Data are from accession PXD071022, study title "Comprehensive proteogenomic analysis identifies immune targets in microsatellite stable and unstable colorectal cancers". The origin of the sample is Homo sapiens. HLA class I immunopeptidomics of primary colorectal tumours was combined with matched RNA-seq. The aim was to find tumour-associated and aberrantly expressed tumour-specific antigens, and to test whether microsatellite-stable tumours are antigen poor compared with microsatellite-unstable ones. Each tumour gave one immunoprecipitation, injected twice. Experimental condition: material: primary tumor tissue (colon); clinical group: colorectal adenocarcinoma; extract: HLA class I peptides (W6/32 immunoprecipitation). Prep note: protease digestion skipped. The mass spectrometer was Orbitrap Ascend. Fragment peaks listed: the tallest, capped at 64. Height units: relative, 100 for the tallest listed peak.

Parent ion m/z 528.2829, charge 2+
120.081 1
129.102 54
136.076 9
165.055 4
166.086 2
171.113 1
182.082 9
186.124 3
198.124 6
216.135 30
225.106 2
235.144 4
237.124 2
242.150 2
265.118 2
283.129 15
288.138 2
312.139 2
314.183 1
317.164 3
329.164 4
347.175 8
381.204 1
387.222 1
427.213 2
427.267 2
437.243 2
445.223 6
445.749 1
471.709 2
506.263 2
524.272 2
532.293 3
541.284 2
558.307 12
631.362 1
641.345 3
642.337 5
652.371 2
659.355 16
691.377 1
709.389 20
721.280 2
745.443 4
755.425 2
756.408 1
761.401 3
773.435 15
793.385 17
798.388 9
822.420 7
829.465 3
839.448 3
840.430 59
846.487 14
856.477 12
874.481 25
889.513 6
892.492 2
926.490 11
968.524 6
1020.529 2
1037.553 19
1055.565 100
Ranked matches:
  SKMGKQLTY 99%
Modified residues: none
Elemental formula: C46H78N12O14S
Precursor mass error: +3.0 ppm
Explained intensity: 49%
Cleavages seen: 7 of 8
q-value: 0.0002
Source protein: Deoxyribonuclease-2-alpha (DNASE2, O00115)
Protein's organism: Homo sapiens
Residues the ladder does not order: Q6-L7
Fragment assignments:
136.076 Y immonium
182.082 y1
186.124 int(GK)
198.124 b2-H2O
216.135 b2
242.150 int(QL)
265.118 y2-H2O
283.129 y2
314.183 int(GKQ)
317.164 int(KMG)
329.164 b3-H2O
347.175 b3
387.222 b7++
427.267 int(GKQL)
445.223 int(MGKQ)
506.263 y4-H2O
524.272 y4
532.293 b5
642.337 b6-H2O
652.371 y5
691.377 y6-H2O
709.389 y6
745.443 a7
755.425 b7-H2O
756.408 b7-NH3
773.435 b7
822.420 y7-H2O
840.430 y7
846.487 a8
856.477 b8-H2O
874.481 b8
968.524 y8